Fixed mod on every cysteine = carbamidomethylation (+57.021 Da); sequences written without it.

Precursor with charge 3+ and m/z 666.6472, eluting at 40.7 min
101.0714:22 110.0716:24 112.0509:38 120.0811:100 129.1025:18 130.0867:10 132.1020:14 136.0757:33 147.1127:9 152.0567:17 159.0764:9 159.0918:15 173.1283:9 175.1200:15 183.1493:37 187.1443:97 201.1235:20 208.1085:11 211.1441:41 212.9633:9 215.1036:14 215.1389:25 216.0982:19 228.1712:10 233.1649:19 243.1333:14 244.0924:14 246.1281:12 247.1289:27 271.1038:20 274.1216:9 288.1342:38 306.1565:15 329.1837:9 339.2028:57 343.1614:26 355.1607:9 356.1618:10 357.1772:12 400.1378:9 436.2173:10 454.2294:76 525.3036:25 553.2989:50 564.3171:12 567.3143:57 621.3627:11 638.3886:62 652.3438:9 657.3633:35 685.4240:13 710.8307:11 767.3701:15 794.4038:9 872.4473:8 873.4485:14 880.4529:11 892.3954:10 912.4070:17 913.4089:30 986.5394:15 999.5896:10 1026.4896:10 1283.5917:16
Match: TIYEAHSECLTEFIER
Probability correct: 0.90
Modifications: only the fixed ones
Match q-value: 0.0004
Protein: Protein transport protein SEC31 (SEC31, P38968)
Position in protein: 665-680
Peaks accounted for:
y1	175.1200
y4	564.3171
y6	794.4038
y10	1283.5917
y11(2+)	710.8307
y14(2+)	892.3954
b2	215.1389
b15(2+)	912.4070
b8-H2O	913.4089
a2	187.1443
imm. H	110.0716
imm. F	120.0811
imm. Y	136.0757

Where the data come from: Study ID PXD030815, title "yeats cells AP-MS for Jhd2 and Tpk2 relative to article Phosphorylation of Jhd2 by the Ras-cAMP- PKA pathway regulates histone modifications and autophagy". Organism: Saccharomyces cerevisiae. Sample conditions: material: affinity-purified protein complexes from cell lysate; medium: YPD rich medium; time: grown to OD600 1.0; extract: anti-FLAG or IgG bead affinity purification, on-bead trypsin digest. Proteolytic enzyme: trypsin. These are HCD spectra acquired on Q Exactive HF.